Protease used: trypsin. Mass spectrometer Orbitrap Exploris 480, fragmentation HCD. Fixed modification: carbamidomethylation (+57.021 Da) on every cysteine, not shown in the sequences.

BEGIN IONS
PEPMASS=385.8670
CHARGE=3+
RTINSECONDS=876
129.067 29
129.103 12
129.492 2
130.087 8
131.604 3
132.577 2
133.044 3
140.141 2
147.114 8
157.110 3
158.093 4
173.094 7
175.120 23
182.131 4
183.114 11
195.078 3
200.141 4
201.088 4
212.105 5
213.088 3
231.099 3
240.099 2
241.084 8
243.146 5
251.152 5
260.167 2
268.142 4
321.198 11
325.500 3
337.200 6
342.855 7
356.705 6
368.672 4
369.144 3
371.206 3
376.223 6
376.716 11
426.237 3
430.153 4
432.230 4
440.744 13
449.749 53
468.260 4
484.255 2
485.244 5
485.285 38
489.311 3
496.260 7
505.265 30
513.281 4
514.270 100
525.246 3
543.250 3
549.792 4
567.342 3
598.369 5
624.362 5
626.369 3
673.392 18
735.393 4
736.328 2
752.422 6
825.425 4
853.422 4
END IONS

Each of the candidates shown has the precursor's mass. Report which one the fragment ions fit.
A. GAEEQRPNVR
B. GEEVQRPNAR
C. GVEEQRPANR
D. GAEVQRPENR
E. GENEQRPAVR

Option A, GAEEQRPNVR. Totals of matched b and y ions: 8 for A, 4 for B, 4 for C, 6 for D and 4 for E.

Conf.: 99%
Fragment ions: 129.067 b2; 157.110 y1-H2O; 158.093 y1-NH3; 173.094 AE-CO internal; 175.120 y1; 201.088 AE internal; 212.105 PN internal; 240.099 b3-H2O; 243.146 y4(2+); 321.198 y5(2+); 369.144 b4-H2O; 371.206 y3-NH3; 376.716 y6-NH3(2+); 440.744 y7-H2O(2+); 449.749 y7(2+); 468.260 y4-NH3; 485.285 y4; 505.265 y8-H2O(2+); 514.270 y8(2+); 549.792 y9(2+); 624.362 y5-NH3; 752.422 y6-NH3